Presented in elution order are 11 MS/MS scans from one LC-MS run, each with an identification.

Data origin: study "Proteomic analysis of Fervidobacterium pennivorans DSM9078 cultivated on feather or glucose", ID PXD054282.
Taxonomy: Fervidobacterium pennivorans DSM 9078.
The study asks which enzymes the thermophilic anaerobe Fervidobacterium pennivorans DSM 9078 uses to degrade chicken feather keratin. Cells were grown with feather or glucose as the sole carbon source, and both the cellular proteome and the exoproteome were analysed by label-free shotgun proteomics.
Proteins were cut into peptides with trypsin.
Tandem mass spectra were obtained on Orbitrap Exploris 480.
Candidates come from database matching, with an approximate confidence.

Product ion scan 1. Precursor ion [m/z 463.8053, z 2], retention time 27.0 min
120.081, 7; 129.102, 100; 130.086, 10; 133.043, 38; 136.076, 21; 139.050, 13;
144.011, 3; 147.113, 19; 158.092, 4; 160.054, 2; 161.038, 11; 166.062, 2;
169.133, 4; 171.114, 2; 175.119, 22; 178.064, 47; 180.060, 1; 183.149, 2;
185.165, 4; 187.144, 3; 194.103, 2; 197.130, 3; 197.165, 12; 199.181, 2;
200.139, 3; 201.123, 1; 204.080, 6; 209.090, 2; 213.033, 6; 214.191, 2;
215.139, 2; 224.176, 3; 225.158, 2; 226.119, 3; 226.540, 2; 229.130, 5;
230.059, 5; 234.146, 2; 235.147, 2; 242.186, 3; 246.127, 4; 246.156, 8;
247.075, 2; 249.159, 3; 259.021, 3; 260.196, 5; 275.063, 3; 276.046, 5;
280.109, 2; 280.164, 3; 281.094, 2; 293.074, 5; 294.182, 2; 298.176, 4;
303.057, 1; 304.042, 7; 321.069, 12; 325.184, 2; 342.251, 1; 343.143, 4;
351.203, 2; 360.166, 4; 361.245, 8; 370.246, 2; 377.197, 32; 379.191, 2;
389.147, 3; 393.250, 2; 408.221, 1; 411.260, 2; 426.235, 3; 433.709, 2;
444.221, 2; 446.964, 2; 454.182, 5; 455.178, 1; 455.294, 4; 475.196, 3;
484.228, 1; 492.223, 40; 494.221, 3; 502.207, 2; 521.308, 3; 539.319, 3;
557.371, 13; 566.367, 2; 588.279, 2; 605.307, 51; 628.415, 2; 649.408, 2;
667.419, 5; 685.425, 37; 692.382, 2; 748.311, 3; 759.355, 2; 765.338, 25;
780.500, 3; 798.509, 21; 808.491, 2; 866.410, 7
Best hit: KIGAPVTLK 0.99
Explained intensity: 31%
Cleavages seen: 6 of 8
Species: Fervidobacterium pennivorans
Fragment annotation: 129.102 (y1-H2O) | 685.425 (y7) | 798.509 (y8) | 147.113 (y1) | 557.371 (y5) | 130.086 (y1-NH3) | 361.245 (y3) | 260.196 (y2) | 667.419 (b7) | 455.294 (precursor-NH3++) | 242.186 (b2) | 224.176 (b2-H2O) | 780.500 (b8) | 214.191 (a2) | 566.367 (b6) | 649.408 (b7-H2O) | 225.158 (b2-NH3) | 370.246 (b4) | 342.251 (a4)
Looks chimeric with: C(cam)C(cam)LDMAR (2+, m/z 463.19): 175.119 (y1) | 246.156 (y2) | 321.069 (b2) | 377.197 (y3) | 492.223 (y4) | 605.307 (y5) | 765.338 (y6)

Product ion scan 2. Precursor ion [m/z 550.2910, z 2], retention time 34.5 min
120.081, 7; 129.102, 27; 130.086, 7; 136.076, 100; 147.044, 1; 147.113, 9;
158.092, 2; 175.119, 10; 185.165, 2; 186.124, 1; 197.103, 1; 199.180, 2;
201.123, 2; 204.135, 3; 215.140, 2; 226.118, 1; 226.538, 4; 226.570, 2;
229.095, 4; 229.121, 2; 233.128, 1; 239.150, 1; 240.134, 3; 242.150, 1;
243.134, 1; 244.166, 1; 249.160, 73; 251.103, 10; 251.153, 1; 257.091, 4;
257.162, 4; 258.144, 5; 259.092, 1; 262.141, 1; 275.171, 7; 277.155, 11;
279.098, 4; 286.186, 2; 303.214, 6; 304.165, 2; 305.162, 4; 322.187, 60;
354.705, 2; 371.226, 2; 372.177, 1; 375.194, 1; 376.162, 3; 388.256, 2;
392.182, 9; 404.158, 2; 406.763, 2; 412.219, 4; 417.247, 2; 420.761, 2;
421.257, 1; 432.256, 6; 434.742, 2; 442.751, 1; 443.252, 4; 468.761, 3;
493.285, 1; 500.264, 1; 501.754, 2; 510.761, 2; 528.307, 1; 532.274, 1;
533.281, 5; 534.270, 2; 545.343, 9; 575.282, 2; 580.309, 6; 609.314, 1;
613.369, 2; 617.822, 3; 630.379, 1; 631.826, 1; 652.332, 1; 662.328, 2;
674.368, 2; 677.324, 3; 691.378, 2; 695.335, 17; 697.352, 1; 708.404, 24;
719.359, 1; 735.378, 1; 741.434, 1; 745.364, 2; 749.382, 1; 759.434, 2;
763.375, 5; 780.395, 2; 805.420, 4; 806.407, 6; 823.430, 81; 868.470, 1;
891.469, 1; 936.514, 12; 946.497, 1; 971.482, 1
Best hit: YIDYLERK 0.99
Explained intensity: 63%
Cleavages seen: 7 of 7
Species: Fervidobacterium pennivorans
Fragment annotation: 136.076 (imm. Y) | 823.430 (y6) | 249.160 (a2) | 129.102 (y1-H2O) | 708.404 (y5) | 936.514 (y7) | 277.155 (b2) | 251.103 (int. DY-CO) | 147.113 (y1) | 392.182 (b3) | 545.343 (y4) | 130.086 (y1-NH3) | 303.214 (y2) | 806.407 (y6-NH3) | 432.256 (y3) | 805.420 (y6-H2O) | 279.098 (int. DY) | 412.219 (y6++) | 468.761 (y7++) | 354.705 (y5++) | 215.140 (int. LE-CO) | 286.186 (y2-NH3) | 691.378 (y5-NH3) | 243.134 (int. LE)

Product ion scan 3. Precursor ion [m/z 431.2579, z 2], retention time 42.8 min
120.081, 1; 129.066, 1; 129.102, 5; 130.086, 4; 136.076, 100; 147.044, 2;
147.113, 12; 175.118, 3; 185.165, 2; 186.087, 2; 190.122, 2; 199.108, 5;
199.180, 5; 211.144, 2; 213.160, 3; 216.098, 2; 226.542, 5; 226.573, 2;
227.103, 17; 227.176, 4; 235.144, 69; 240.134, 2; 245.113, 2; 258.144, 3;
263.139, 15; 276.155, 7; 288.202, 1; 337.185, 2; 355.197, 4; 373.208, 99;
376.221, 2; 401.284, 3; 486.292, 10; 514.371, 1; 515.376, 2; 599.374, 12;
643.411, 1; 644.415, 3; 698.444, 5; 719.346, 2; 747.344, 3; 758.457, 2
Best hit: YVIIPEK 0.99
Explained intensity: 90%
Cleavages seen: 6 of 6
Species: Fervidobacterium pennivorans
Fragment annotation: 136.076 (imm. Y) | 373.208 (y3) | 235.144 (a2) | 227.103 (int. PE) | 263.139 (b2) | 147.113 (y1) | 599.374 (y5) | 486.292 (y4) | 276.155 (y2) | 199.108 (int. PE-CO) | 199.180 (int. II-CO) | 129.102 (y1-H2O) | 698.444 (y6) | 355.197 (y3-H2O) | 227.176 (int. II) | 130.086 (y1-NH3) | 213.160 (int. VI) | 258.144 (y2-H2O) | 185.165 (int. VI-CO) | 376.221 (b3) | 211.144 (int. IP)

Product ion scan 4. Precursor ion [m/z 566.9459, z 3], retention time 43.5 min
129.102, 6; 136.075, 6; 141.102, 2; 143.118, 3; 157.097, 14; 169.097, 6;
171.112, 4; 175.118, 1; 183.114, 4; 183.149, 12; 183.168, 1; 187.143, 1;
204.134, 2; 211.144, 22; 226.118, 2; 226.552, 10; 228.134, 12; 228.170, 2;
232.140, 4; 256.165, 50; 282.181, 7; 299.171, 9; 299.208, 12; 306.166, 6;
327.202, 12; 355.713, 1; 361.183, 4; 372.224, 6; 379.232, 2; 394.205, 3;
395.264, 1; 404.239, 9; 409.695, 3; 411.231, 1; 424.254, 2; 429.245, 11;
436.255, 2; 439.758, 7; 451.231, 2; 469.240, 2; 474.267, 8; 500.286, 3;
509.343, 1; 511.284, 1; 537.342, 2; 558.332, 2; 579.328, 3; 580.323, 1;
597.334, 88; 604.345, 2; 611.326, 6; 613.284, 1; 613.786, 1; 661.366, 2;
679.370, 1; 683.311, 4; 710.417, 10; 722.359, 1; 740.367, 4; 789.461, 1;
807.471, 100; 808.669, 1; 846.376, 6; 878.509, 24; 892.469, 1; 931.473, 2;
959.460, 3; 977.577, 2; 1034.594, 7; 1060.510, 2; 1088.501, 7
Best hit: YFRSEYIEHIEGR 0.90
Explained intensity: 12%
Cleavages seen: 8 of 12
Species: Fervidobacterium pennivorans
Fragment annotation: 474.267 (y4) | 1088.501 (b8) | 846.376 (b6) | 136.075 (imm. Y) | 611.326 (y5) | 306.166 (y5++) | 361.183 (y3) | 740.367 (y6) | 232.140 (y2) | 683.311 (b5) | 959.460 (b7) | 1060.510 (a8) | 613.786 (b9++ iso1) | 175.118 (y1) | 613.284 (b9++) | 722.359 (y6-H2O)
Looks chimeric with: VGVAPLPAGPAGK (2+, m/z 567.34): 157.097 (b2) | 204.134 (y2) | 256.165 (b3) | 327.202 (b4) | 372.224 (y4) | 424.254 (b5) | 429.245 (y5) | 597.334 (y7) | 710.417 (y8) | 807.471 (y9) | 878.509 (y10) | 977.577 (y11) | 1034.594 (y12)

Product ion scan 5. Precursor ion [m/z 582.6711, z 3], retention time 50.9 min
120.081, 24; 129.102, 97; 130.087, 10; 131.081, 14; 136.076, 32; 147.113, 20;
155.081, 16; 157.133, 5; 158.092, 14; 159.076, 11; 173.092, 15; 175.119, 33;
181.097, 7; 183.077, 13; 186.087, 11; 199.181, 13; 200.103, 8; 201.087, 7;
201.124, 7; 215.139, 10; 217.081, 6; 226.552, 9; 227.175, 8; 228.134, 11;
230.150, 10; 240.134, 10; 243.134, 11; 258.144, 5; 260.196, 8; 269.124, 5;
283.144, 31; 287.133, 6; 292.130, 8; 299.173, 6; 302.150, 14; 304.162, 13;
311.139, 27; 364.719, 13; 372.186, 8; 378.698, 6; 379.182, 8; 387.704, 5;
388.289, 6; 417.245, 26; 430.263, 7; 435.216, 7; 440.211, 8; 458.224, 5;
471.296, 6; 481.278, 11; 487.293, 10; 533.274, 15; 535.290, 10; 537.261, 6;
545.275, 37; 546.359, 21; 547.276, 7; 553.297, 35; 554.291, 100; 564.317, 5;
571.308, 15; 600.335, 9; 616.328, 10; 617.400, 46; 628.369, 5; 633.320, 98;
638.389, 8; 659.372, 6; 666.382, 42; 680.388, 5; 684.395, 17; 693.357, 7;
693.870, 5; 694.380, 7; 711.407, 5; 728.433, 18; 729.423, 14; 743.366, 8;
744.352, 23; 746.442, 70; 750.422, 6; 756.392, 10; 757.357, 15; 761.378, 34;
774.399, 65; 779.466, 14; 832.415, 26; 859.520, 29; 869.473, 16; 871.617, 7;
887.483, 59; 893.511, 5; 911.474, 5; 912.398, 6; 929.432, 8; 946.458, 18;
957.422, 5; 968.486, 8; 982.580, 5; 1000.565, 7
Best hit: SATKVTADIIEAGTKLK 0.99
Explained intensity: 35%
Cleavages seen: 11 of 16
Species: Fervidobacterium pennivorans
Fragment annotation: 129.102 (y1-H2O) | 746.442 (y7) | 774.399 (b8) | 887.483 (b9) | 617.400 (y6) | 859.520 (y8) | 546.359 (y5) | 147.113 (y1) | 728.433 (y7-H2O) | 869.473 (b9-H2O) | 571.308 (b6-NH3) | 131.081 (a2) | 729.423 (y7-NH3) | 364.719 (y7-H2O++) | 159.076 (b2) | 487.293 (b5) | 756.392 (b8-H2O) | 130.087 (y1-NH3) | 260.196 (y2) | 1000.565 (b10) | 430.263 (y8++) | 659.372 (b7) | 388.289 (y3) | 378.698 (b8-H2O++) | 387.704 (b8++)
Looks chimeric with: EAEKIIINAQSEIER (3+, m/z 581.65): 175.119 (y1) | 201.087 (b2) | 304.162 (y2) | 417.245 (y3) | 458.224 (b4) | 633.320 (y5) | 684.395 (b6) | 761.378 (y6) | 832.415 (y7) | 946.458 (y8)

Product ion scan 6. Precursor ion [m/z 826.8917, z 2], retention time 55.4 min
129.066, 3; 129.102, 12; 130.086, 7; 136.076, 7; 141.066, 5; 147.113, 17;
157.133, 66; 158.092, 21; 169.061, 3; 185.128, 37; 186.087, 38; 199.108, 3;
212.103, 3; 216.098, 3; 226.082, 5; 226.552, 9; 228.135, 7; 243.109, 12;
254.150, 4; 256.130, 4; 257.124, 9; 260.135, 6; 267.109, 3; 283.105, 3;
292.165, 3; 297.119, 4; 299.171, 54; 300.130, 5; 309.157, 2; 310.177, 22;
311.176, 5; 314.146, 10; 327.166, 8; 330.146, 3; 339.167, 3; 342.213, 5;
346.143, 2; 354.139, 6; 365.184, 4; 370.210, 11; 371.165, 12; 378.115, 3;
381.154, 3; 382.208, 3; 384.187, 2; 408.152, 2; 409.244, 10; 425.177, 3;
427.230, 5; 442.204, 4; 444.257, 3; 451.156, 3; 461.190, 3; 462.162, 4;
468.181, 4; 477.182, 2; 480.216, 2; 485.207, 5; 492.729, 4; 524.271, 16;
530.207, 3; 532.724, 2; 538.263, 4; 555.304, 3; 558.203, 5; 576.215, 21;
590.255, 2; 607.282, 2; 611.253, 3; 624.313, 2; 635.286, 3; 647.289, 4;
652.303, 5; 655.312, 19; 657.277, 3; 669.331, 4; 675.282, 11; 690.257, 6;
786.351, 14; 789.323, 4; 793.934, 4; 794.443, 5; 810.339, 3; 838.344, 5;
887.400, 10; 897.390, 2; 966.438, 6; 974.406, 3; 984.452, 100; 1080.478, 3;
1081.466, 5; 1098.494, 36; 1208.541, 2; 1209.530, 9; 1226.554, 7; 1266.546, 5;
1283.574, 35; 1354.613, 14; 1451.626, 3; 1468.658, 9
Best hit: AINAGQNPTMMDVYK 0.99
Explained intensity: 79%
Cleavages seen: 13 of 14
Species: Fervidobacterium pennivorans
Fragment annotation: 984.452 (y8) | 157.133 (a2) | 299.171 (b3) | 186.087 (int. NA) | 185.128 (b2) | 1098.494 (y9) | 1283.574 (y11) | 310.177 (y2) | 576.215 (int. PTMMD) | 158.092 (int. NA-CO) | 655.312 (y5) | 147.113 (y1) | 524.271 (y4) | 786.351 (y6) | 1354.613 (y12) | 243.109 (int. QN) | 129.102 (y1-H2O) | 371.165 (int. NAGQ) | 370.210 (b4) | 675.282 (int. PTMMDV) | 887.400 (y7) | 409.244 (y3) | 1468.658 (y13) | 257.124 (int. AGQ) | 1209.530 (y10-NH3) | 1226.554 (y10) | 130.086 (y1-NH3) | 228.135 (int. IN) | 136.076 (imm. Y) | 966.438 (y8-H2O) | 427.230 (b5) | 652.303 (b7-NH3) | 1266.546 (y11-NH3) | 300.130 (int. GQN) | 342.213 (a4) | 1081.466 (y9-NH3) | 492.729 (y8++) | 669.331 (b7) | 538.263 (b6-NH3) | 212.103 (int. NP) | 1451.626 (y13-NH3) | 330.146 (int. PTM) | 378.115 (int. MMD) | 129.066 (int. AG) | 1080.478 (y9-H2O) | 461.190 (int. PTMM) | 199.108 (int. PT) | 292.165 (y2-H2O) | 477.182 (int. MMDV) | 346.143 (int. MDV) | 1208.541 (y10-H2O)

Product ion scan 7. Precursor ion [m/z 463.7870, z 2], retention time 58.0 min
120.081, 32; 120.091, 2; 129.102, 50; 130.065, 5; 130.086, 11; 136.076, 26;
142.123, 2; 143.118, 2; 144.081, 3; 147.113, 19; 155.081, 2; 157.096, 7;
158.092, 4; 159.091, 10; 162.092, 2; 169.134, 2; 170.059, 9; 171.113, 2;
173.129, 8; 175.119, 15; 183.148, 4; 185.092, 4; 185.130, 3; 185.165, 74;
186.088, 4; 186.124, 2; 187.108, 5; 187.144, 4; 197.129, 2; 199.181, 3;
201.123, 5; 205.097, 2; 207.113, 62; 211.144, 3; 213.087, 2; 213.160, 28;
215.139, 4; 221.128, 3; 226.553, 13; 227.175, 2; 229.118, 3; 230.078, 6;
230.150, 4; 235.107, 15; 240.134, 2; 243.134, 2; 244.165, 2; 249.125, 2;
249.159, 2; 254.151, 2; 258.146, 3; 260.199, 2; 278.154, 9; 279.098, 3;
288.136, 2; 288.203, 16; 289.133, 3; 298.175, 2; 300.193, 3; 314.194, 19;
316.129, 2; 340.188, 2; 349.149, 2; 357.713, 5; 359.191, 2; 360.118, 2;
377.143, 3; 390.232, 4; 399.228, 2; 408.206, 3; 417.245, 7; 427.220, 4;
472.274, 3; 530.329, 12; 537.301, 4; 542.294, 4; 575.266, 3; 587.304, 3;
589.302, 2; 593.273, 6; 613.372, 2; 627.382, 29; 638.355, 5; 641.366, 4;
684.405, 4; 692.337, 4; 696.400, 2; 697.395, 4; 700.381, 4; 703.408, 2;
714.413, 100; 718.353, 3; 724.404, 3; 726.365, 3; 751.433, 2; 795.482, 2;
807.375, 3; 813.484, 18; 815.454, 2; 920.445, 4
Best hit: IVSPLEIR 0.99
Explained intensity: 46%
Cleavages seen: 7 of 7
Species: Fervidobacterium pennivorans
Fragment annotation: 714.413 (y6) | 185.165 (a2) | 627.382 (y5) | 213.160 (b2) | 314.194 (y5++) | 813.484 (y7) | 288.203 (y2) | 175.119 (y1) | 530.329 (y4) | 157.096 (int. SP-CO) | 417.245 (y3) | 187.108 (int. VS) | 357.713 (y6++) | 158.092 (y1-NH3) | 185.092 (int. SP) | 215.139 (int. LE-CO) | 183.148 (int. PL-CO) | 427.220 (int. SPLE) | 211.144 (int. PL) | 300.193 (b3) | 243.134 (int. LE) | 696.400 (y6-H2O) | 340.188 (int. PLE) | 298.175 (int. SPL)

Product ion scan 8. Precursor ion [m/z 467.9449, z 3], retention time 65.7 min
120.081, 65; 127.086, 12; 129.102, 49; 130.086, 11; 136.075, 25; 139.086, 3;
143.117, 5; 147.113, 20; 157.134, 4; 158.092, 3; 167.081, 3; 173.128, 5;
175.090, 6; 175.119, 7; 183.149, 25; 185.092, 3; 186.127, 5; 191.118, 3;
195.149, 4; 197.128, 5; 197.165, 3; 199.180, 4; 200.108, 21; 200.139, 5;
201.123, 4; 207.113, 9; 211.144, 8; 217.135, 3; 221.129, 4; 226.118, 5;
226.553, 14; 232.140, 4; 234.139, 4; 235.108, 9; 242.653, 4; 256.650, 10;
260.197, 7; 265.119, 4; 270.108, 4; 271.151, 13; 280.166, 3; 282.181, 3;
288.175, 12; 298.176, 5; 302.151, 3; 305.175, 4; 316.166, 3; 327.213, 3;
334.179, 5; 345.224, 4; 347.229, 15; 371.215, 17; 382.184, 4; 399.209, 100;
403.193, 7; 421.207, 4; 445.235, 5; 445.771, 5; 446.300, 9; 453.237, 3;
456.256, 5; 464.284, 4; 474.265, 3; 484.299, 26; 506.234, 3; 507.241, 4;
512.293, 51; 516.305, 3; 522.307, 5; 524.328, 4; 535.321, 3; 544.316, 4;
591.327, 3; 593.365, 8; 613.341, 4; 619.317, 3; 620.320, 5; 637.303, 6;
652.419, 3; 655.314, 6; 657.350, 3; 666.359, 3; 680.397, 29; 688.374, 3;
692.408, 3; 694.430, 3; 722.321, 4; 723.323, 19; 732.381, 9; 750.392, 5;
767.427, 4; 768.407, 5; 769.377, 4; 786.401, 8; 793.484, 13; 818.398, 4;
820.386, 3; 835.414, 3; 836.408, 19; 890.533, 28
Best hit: RNQLPLSFVSIK 0.99
Explained intensity: 61%
Cleavages seen: 10 of 11
Species: Fervidobacterium pennivorans
Fragment annotation: 399.209 (b3) | 120.081 (imm. F) | 512.293 (b4) | 129.102 (y1-H2O) | 680.397 (y6) | 890.533 (y8) | 484.299 (a4) | 183.149 (int. LP-CO) | 200.108 (b3++) | 147.113 (y1) | 371.215 (a3) | 347.229 (y3) | 793.484 (y7) | 271.151 (b2) | 130.086 (y1-NH3) | 256.650 (b4++) | 446.300 (y4) | 207.113 (int. SF-CO) | 235.108 (int. SF) | 593.365 (y5) | 211.144 (int. LP) | 260.197 (y2) | 445.771 (y8++) | 298.176 (int. PLS) | 173.128 (int. LS-CO) | 421.207 (int. SFVS) | 201.123 (int. LS) | 544.316 (int. PLSFV) | 305.175 (b5++) | 382.184 (b3-NH3) | 280.166 (int. PLS-H2O)

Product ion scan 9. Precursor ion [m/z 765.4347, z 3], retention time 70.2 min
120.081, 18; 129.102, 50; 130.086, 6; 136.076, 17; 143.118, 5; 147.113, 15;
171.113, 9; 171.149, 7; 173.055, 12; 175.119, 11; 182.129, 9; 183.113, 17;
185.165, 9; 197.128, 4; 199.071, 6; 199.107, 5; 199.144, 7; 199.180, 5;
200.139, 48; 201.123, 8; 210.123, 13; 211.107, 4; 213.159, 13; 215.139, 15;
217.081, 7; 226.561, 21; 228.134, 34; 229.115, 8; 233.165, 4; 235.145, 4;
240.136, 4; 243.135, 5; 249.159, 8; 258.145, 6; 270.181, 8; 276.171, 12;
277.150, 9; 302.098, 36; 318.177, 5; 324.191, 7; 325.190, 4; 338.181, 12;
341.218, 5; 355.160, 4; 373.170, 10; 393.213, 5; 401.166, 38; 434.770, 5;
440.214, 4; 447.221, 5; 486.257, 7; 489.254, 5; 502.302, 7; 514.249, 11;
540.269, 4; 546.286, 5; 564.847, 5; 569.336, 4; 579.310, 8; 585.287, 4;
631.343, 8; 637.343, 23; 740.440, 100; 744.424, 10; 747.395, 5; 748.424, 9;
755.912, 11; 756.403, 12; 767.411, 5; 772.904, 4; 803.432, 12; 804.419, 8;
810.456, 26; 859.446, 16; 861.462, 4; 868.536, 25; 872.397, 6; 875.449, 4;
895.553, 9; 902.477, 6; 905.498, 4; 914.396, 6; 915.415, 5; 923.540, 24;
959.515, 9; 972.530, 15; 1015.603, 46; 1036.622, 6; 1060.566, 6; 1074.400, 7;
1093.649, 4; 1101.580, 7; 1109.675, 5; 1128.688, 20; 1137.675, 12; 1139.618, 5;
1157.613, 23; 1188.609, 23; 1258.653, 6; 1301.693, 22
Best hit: IRAGGAGLGGILTPTGVGTVVENGK 0.99
Explained intensity: 19%
Cleavages seen: 11 of 24
Species: Fervidobacterium pennivorans
Fragment annotation: 129.102 (y1-H2O) | 810.456 (b10) | 923.540 (b11) | 1157.613 (y12) | 147.113 (y1) | 1137.675 (b13) | 803.432 (y8) | 959.515 (y10) | 579.310 (y12++) | 1258.653 (y13) | 1060.566 (y11) | 130.086 (y1-NH3) | 1036.622 (b12) | 546.286 (y5) | 393.213 (y8-H2O++) | 1109.675 (a13) | 318.177 (y3) | 447.221 (y4) | 569.336 (b13++)

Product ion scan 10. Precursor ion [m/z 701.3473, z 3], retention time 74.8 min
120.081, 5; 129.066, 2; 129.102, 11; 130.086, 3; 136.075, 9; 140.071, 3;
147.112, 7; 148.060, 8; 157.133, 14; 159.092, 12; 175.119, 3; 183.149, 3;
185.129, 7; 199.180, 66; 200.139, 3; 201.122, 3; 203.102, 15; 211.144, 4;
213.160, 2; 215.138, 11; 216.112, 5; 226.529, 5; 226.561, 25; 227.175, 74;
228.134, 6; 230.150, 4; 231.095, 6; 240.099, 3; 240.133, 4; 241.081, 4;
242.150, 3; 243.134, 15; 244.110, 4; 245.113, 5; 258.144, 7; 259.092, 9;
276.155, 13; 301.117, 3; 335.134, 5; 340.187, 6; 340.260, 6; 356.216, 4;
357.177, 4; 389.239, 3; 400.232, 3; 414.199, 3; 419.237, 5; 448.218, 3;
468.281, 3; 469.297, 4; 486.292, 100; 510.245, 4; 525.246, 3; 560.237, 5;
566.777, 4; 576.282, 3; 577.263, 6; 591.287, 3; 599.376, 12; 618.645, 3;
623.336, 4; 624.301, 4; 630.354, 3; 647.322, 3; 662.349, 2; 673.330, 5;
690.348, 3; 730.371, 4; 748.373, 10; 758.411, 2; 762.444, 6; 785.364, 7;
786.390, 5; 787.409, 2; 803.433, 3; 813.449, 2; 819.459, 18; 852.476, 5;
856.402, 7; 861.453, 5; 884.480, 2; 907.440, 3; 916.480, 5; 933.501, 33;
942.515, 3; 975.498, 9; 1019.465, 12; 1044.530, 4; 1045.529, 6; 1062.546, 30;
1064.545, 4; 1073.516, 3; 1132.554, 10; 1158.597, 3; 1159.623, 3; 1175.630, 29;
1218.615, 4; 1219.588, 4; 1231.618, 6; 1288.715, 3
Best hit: TEQGDLNLVLYAGHGDFPR 0.90
Explained intensity: 11%
Cleavages seen: 9 of 18
Species: Fervidobacterium pennivorans
Fragment annotation: 203.102 (a2) | 1019.465 (y9) | 1132.554 (y10) | 136.075 (imm. Y) | 856.402 (y8) | 785.364 (y7) | 231.095 (b2) | 1231.618 (y11) | 419.237 (y3) | 120.081 (imm. F) | 510.245 (y9++) | 566.777 (y10++) | 591.287 (y5) | 175.119 (y1)
Looks chimeric with: ILLENGYIPIEK (2+, m/z 701.40): 147.112 (y1) | 227.175 (b2) | 276.155 (y2) | 340.260 (b3) | 389.239 (y3) | 469.297 (b4) | 486.292 (y4) | 599.376 (y5) | 819.459 (y7) | 933.501 (y8) | 1062.546 (y9) | 1175.630 (y10) | 1288.715 (y11)

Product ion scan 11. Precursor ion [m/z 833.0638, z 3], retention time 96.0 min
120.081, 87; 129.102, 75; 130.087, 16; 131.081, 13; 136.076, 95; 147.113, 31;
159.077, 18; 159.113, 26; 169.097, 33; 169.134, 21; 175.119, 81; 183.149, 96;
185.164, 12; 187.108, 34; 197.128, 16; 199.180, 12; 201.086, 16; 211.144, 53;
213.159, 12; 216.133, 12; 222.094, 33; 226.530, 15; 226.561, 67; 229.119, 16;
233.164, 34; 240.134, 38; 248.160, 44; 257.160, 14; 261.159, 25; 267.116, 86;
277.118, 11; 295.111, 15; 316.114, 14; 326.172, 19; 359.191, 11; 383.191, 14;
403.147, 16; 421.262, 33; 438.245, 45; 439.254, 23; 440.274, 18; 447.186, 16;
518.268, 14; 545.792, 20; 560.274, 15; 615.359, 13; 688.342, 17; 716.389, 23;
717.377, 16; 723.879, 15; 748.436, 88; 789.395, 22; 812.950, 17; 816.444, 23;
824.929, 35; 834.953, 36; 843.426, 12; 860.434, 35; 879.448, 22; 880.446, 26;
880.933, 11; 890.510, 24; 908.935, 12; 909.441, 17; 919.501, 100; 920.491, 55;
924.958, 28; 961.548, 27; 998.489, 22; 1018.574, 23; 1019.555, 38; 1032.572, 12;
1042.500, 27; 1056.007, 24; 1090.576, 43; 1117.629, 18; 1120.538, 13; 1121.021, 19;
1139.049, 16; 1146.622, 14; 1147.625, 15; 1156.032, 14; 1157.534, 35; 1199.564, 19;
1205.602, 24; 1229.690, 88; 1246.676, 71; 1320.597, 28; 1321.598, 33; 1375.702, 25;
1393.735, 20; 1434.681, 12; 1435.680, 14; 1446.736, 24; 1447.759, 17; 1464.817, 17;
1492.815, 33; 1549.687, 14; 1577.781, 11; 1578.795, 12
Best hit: VSAEDFEAAMAGLDDRLSELETK 0.99
Explained intensity: 29%
Cleavages seen: 15 of 22
Species: Fervidobacterium pennivorans
Fragment annotation: 120.081 (imm. F) | 129.102 (y1-H2O) | 248.160 (y2) | 1090.576 (y9) | 240.134 (b3-H2O) | 824.929 (y15++) | 860.434 (y16++) | 187.108 (b2) | 169.097 (b2-H2O) | 147.113 (y1) | 924.958 (y17++) | 159.113 (a2) | 1375.702 (y12) | 1056.007 (y19++) | 1205.602 (y10) | 1446.736 (y13) | 998.489 (y18++) | 789.395 (y14++) | 545.792 (y9++) | 1199.564 (y22++) | 688.342 (y6-H2O) | 403.147 (int. SAED) | 130.087 (y1-NH3) | 723.879 (y13++) | 1156.032 (y21++) | 316.114 (int. AED) | 1120.538 (y20++) | 1578.795 (y14 iso1) | 359.191 (y3-H2O) | 1577.781 (y14)